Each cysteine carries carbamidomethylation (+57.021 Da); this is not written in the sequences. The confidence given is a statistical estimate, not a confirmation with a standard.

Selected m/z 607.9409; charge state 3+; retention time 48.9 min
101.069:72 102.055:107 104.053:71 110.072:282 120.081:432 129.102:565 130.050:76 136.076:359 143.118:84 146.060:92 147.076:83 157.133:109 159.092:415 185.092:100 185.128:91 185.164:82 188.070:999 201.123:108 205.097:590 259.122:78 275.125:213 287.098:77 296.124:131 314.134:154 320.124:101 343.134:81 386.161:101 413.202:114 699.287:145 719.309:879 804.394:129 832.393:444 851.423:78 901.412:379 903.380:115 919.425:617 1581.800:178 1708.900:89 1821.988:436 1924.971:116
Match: HHESLDISPSEVNGDW, fairly high
Mass error: +2.4 ppm
Explained intensity: 53%
Bonds covered: 6 of 15
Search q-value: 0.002
Order not fixed by the main ion series: E3-D6, P9-G14
Fragment matches: b6 719.309; b8 919.425; y1 205.097; b7 832.393; imm W 159.092; b8-H2O 901.412; imm H 110.072; b2 275.125; int. PSE 314.134; int. PSE-H2O 296.124; a7 804.394; y8 903.380; int. DISP 413.202; int. SL 201.123; imm E 102.055; y2 320.124; int. SP 185.092; int. NGD 287.098

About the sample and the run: The analysed material came from Mus musculus. No digest: the peptides were measured without adding a protease. Analysis was carried out on Q Exactive.